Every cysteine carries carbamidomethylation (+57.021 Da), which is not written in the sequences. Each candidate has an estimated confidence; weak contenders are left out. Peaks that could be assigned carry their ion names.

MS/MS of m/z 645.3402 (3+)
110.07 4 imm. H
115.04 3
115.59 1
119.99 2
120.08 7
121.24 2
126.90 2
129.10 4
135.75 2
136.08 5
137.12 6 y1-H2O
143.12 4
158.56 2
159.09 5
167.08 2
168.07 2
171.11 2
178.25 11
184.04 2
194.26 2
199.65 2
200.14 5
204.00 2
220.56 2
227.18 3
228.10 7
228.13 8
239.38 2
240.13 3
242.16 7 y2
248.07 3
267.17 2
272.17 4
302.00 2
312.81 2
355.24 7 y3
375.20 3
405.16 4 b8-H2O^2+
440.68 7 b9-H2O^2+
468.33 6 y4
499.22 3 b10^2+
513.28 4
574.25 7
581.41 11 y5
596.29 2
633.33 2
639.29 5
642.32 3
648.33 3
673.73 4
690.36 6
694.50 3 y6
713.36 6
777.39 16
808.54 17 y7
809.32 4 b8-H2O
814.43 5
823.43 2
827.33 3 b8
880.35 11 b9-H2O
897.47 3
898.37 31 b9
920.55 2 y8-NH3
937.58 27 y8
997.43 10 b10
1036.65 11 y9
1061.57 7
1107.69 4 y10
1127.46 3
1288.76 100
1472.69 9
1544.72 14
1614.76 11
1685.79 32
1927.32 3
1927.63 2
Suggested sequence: SNHSAQDSAVENLLLLSK(+8.01)
Estimated probability: 99%
PTMs: a heavy SILAC label on K18 | Calculated monoisotopic mass: 1932.9996 Da | Explained intensity: 33% | Cleavages seen: 9 of 17 | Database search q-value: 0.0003 | Protein: DNA-binding protein Ikaros (IKZF1, Q13422) | Residues: 361-378 | Neutral mass: 1932.999 Da | Stretches of unproven order: S1-S8, S17-K18

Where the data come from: The sample is from Homo sapiens. Sample details: strain: Jurkat T cells with heavy-labelled Raji B cells; material: PD-1-OST affinity-purified complexes from cell lysate; extract: Strep-Tactin affinity purification. The peptides result from digestion with trypsin. Recorded on Orbitrap Fusion Lumos. Processing: isotope clusters collapsed and converted to charge 1; other peaks left as measured.